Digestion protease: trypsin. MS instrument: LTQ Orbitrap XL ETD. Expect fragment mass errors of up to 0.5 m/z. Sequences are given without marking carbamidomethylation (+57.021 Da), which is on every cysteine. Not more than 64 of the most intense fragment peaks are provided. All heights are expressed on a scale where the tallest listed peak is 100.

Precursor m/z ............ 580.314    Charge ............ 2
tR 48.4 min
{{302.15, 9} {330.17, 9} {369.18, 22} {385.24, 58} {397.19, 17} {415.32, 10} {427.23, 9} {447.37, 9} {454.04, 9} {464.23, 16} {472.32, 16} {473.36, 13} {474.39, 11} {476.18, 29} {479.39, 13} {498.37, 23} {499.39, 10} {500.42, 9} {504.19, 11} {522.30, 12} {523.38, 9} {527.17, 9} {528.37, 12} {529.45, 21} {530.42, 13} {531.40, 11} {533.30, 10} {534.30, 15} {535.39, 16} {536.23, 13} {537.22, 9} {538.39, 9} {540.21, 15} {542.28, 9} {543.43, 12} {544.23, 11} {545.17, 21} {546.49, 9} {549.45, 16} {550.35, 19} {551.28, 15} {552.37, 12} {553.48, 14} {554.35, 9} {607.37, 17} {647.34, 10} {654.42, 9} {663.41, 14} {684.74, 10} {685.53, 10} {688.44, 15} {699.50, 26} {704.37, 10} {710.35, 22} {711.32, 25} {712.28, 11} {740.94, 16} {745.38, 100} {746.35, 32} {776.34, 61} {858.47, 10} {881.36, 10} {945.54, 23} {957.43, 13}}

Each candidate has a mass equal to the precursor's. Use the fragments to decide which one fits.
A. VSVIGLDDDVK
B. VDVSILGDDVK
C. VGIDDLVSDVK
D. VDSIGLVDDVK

D; VDSIGLVDDVK.

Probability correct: 99%
Ion assignments:
m/z 745.38: y7
m/z 746.35: y7 13C
m/z 476.18: y4
m/z 945.54: y9
m/z 397.19: b4-18
m/z 472.32: b5
m/z 688.44: y6
m/z 858.47: y8
m/z 415.32: b4
m/z 302.15: b3